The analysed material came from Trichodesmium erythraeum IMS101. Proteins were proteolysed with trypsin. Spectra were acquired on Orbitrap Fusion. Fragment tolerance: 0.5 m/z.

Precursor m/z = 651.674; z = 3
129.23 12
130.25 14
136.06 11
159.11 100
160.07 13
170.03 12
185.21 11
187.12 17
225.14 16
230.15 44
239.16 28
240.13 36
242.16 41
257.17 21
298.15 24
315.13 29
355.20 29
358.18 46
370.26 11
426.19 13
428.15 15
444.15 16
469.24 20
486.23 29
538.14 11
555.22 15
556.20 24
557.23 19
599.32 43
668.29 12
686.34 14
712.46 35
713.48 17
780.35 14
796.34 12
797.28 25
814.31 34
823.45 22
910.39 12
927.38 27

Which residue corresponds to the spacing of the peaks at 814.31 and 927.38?
It works out to 113.07, which fits leucine or isoleucine (L/I) (residue mass 113.08).

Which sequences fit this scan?
1) IQENAEELWQLIQKPN: 99%

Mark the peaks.
159.11 [immonium W]; 225.14 [b(2)-NH3]; 230.15 [y(2)]; 242.16 [b(2)]; 358.18 [y(3)]; 469.24 [y(4)-NH3]; 486.23 [y(4)]; 538.14 [b(5)-H2O]; 556.20 [b(5)]; 599.32 [y(5)]; 668.29 [b(6)-NH3]; 712.46 [y(6)]; 713.48 [y(6) isotope]; 796.34 [b(7)-H2O]; 797.28 [b(7)-NH3]; 814.31 [b(7)]; 823.45 [y(7)-NH3]; 927.38 [b(8)]

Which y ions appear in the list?
y2, y3, y4, y5 and y6.

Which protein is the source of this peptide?
Ferredoxin--NADP reductase (Tery_3658, Q10YF4), residues 342 to 357.

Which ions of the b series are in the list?
b2, b5, b7 and b8.

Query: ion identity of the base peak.
mz=159.11; ion=immonium W; description=the immonium ion of tryptophan